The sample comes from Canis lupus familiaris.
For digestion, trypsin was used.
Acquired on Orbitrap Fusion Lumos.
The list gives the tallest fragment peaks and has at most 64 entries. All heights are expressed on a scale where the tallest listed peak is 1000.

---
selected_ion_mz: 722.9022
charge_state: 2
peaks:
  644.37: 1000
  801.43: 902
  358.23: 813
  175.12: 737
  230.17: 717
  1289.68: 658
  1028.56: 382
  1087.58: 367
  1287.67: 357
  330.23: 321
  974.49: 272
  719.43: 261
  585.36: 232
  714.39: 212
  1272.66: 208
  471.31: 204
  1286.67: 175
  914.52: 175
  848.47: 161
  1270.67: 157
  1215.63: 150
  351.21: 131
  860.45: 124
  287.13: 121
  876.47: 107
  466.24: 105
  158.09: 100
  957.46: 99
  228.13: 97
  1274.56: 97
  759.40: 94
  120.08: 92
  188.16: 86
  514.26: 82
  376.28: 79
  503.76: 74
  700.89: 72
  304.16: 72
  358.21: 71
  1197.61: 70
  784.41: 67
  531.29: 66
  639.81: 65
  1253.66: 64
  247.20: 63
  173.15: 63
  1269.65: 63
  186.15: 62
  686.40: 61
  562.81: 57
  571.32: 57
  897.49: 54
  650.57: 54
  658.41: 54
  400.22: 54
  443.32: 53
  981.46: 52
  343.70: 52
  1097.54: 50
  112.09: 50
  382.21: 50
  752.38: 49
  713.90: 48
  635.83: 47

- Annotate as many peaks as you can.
  175.12: y1
304.16: y2
531.29: y4
644.37: y5
759.40: y6
860.45: y7
974.49: y8
1087.58: y9
358.23: b1
471.31: b2
585.36: b3
686.40: b4
801.43: b5
914.52: b6
1028.56: b7
1270.67: b9
158.09: y1-NH3
287.13: y2-NH3
400.22: y3-NH3
514.26: y4-NH3
957.46: y8-NH3
784.41: b5-NH3
897.49: b6-NH3
1253.66: b9-NH3
330.23: a1
443.32: a2
658.41: a4
713.90: precursor-H2O^2
714.39: precursor-NH3^2
228.13: int IN
112.09: imm(R-NH3)
230.17: cleaved tag

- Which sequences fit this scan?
  [+229.1629]-QINTDLNLER [firm]

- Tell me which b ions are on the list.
  b1, b2, b3, b4, b5, b6, b7 and b9.

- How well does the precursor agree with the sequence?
  The calculated m/z comes out at 722.9015, for an error of +1.0 ppm.